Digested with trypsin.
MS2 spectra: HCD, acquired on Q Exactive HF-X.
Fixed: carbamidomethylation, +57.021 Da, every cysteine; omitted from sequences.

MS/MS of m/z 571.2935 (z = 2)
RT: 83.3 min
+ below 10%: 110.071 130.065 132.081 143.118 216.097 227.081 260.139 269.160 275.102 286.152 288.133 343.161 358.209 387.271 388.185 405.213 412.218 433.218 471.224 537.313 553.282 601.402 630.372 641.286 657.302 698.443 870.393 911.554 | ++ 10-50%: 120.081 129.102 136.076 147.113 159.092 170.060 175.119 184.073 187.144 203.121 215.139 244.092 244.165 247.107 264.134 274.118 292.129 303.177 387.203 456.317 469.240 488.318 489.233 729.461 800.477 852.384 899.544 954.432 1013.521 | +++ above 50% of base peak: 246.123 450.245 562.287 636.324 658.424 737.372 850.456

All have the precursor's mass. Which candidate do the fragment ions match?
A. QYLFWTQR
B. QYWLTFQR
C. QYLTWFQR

Option C. Series b and y, matched ions: 7 for A, 6 for B and 9 for C.

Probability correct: 99%
Fragment assignments:
737.372	y5
850.456	y6
636.324	y4
562.287	precursor-H2O++
450.245	y3
159.092	imm W
175.119	y1
274.118	b2-H2O
264.134	a2
136.076	imm Y
303.177	y2
120.081	imm F
292.129	b2
187.144	internal-LT-CO
1013.521	y7
215.139	internal-LT
489.233	b4-NH3
387.203	b3-H2O
288.133	internal-TW
388.185	b3-NH3
433.218	y3-NH3
405.213	b3
286.152	y2-NH3
275.102	b2-NH3
260.139	internal-TW-CO